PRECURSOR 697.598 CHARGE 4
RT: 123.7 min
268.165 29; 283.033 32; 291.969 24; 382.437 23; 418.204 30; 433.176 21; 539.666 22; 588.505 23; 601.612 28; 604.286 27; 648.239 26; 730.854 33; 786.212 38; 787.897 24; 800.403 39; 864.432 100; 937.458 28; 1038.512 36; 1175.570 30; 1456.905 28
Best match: VIDATGMC[Carbamidomethyl]VLPGLVDAHTHPVWAGDR
Confidence in the match: 0.90
PTMs: carbamidomethylation on C8
Formula: C122H191N35O36S2
Calculated monoisotopic mass: 2786.3632 Da
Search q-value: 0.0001
Labelled peaks:
ion	m/z
LPG internal	268.165
y(4)	418.204
y(5)	604.286
y(13)²⁺	730.854
y(7)	800.403
y(16)²⁺	864.432
y(8)	937.458
y(9)	1038.512
y(10)	1175.570

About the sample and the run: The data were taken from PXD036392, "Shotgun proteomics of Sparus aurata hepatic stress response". Organism: Sparus aurata. Cleavage enzyme: trypsin. Analysis was carried out on Q Exactive.